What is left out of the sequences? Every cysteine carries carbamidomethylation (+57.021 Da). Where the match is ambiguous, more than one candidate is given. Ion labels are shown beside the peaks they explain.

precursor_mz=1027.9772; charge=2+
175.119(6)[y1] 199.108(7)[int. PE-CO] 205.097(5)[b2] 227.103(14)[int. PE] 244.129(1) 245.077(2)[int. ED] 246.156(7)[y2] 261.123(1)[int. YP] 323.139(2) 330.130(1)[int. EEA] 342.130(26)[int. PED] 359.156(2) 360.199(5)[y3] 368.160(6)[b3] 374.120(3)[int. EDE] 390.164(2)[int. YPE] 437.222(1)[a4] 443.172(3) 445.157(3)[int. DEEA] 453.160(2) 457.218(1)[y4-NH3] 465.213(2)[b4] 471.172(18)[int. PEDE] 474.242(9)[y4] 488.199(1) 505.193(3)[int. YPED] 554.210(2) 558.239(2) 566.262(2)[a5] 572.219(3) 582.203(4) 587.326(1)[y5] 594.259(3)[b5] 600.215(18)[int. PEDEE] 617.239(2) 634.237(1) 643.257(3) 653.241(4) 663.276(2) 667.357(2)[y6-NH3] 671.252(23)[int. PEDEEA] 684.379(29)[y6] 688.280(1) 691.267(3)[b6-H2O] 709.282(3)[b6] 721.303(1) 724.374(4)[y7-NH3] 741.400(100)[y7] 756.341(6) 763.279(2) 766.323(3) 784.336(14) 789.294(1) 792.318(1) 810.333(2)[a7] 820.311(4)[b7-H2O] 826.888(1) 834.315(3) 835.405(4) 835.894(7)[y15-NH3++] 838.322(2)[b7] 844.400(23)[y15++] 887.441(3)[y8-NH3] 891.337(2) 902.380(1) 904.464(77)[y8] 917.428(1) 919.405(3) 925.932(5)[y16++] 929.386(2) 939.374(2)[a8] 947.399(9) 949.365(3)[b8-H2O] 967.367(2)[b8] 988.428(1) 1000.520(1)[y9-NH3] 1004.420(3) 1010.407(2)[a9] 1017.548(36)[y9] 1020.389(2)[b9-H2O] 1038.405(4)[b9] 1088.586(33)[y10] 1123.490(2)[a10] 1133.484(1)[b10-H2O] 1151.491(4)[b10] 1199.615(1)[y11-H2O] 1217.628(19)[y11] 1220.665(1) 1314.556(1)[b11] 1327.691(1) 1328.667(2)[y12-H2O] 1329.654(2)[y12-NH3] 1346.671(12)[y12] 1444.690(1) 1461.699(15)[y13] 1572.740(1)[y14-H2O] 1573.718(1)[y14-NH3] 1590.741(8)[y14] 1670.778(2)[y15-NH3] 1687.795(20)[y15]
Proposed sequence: FGYPEDEEALYGPLNNAR (0.99)
Mods: none
Precursor mass error: +0.8 ppm
Intensity explained: 86%
Backbone bonds with an ion: 16 of 17
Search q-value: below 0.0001
Species: Photorhabdus laumondii
Neutral mass: 2053.940 Da
Order not fixed by the main ion series: F1-G2

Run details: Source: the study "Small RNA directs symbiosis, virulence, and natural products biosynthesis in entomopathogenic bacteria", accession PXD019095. The sample was taken from Photorhabdus laumondii. Enzymatic digestion was performed using trypsin. Which instrument? Q Exactive.